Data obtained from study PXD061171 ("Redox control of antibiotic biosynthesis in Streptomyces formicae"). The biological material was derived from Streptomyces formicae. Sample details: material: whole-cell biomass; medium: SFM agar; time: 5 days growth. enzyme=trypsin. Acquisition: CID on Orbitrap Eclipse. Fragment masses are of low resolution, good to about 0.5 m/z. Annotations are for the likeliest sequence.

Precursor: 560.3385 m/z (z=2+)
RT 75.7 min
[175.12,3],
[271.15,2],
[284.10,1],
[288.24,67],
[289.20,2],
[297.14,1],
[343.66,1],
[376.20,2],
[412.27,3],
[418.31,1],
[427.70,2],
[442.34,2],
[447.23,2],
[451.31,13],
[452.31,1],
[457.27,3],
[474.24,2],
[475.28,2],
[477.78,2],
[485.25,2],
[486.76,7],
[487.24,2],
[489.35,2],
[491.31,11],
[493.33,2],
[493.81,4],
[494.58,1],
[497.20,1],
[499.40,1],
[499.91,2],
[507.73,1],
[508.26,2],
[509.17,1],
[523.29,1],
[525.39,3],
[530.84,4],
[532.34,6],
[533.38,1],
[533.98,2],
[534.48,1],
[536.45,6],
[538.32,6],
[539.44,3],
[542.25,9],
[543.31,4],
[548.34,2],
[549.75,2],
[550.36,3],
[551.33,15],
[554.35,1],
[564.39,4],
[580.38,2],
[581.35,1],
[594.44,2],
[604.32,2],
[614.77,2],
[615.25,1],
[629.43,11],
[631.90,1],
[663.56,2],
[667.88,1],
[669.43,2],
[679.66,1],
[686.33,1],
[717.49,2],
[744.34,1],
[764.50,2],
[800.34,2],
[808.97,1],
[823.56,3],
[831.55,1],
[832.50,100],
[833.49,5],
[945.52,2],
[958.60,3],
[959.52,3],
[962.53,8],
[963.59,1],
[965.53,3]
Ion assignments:
y(1) +R	175.12
y(2) +I	288.24
y(5) +LLD	629.43
b(2) +(+304.21)-AD	491.31
b(5) +LLD	832.50
b(6) +I	945.52
y(2)-NH3	271.15
precursor-H2O(2+)	551.33
b(5)+i	833.49
Suggested sequence: (+304.21)-ADLLDIR
Match confidence: 85%
Runners-up: (+304.21)-ADLLDLR (prob. 5%)
These differ only by I and L, which have the same mass.
Mods: a TMTpro tag on the N-terminus
Theoretical neutral mass: 1118.6620 Da
Mass error: +0.4 ppm
Order not fixed by the main ion series: A1-D2, L3-D5